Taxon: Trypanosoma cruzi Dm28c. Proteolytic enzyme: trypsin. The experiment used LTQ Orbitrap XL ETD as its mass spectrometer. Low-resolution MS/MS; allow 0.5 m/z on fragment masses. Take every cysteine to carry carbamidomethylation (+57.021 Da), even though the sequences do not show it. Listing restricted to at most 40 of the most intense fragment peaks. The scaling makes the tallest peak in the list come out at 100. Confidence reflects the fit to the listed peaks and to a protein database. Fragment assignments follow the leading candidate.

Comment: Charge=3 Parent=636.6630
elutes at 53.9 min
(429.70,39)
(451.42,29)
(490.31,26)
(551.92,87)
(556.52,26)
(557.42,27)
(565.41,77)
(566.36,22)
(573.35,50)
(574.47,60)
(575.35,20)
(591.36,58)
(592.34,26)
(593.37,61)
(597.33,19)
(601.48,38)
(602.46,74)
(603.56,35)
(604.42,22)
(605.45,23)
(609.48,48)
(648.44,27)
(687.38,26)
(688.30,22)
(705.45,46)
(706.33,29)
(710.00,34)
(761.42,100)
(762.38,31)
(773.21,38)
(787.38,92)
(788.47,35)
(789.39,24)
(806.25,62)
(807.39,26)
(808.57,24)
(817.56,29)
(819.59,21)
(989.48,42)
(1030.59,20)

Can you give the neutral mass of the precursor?
(m/z − 1.00728) × 3 = 1906.967 Da.

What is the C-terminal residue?
It is arginine (R).

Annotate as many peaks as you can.
y4+ = 490.31; y5+ +T = 591.36; y6+ +N = 705.45; y10++ = 574.47; b5+ = 593.37; b7+ +PA = 761.42; b8++ +P = 429.70; b9+ +M = 989.48; b10++ +L = 551.92; b11++ +T = 602.46; b13++ +NT = 710.00; y6-H2O+ = 687.38; y8-H2O++ = 451.42; y5+ M+1 = 592.34; b7+ M+1 = 762.38

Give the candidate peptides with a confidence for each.
KGFM[Oxidation]LPAPMLTNTDVTR
Match probability: 99%

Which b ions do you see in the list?
b5, b7, b8, b9, b10, b11 and b13.

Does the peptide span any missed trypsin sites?
1, on the C-terminal side of K1.

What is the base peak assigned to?
The ion at m/z 761.42 is b7+, corresponding to the first 7 residues (KGFMLPA), charge 1+.

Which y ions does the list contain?
y4, y5, y6 and y10.